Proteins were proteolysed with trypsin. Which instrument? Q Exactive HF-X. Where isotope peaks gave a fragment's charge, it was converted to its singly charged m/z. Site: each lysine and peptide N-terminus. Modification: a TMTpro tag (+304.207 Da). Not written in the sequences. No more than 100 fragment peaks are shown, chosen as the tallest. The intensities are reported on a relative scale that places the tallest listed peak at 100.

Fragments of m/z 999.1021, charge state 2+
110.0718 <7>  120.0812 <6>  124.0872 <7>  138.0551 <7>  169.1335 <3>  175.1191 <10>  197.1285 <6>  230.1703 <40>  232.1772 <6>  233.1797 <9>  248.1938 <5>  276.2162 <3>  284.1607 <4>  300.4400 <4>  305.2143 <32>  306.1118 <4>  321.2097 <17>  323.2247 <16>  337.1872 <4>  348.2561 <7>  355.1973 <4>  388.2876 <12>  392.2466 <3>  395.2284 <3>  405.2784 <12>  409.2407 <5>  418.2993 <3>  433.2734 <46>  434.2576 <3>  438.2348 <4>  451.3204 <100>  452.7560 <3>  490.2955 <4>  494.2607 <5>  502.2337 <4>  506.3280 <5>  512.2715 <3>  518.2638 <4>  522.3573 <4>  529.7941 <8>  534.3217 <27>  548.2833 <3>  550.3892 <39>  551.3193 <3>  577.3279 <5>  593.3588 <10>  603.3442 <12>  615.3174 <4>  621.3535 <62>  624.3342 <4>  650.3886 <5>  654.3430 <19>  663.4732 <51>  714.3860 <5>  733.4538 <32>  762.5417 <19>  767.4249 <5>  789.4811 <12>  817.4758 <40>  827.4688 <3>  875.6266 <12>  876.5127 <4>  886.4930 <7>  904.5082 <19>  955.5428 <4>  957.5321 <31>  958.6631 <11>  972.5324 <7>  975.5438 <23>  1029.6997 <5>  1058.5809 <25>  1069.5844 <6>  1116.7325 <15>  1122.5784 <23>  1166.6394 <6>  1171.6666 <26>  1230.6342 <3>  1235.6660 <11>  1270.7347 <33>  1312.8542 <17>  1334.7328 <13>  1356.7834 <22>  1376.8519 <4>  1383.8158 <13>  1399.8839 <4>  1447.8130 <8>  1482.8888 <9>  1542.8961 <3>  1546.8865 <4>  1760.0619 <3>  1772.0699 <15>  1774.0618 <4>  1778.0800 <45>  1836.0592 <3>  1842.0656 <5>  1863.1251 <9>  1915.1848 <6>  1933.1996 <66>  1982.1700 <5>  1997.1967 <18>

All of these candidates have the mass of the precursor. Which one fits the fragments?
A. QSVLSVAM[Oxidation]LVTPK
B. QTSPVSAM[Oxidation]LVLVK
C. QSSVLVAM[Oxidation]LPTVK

Answer: B

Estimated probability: 99%
Fragment annotation:
451.32  y1
550.39  y2
663.47  y3
762.54  y4
875.63  y5
1376.85  y10
433.27  b1
534.32  b2
621.35  b3
817.48  b5
904.51  b6
975.54  b7
1122.58  b8
1235.67  b9
1334.73  b10
1447.81  b11
1546.89  b12
958.66  y6-64
1029.70  y7-64
1116.73  y8-64
1312.85  y10-64
1399.88  y11-64
603.34  b3-18
886.49  b6-18
957.53  b7-18
1058.58  b8-64
1171.67  b9-64
1270.73  b10-64
1383.82  b11-64
1482.89  b12-64
405.28  a1
506.33  a2
593.36  a3
789.48  a5
876.51  a6
1997.20  precursor
169.13  PV-28 internal
197.13  PV internal
284.16  SPV internal
306.11  SAM[Oxidation] internal
355.20  PVSA internal
502.23  PVSAM[Oxidation] internal
615.32  PVSAM[Oxidation]L internal
305.21  intact tag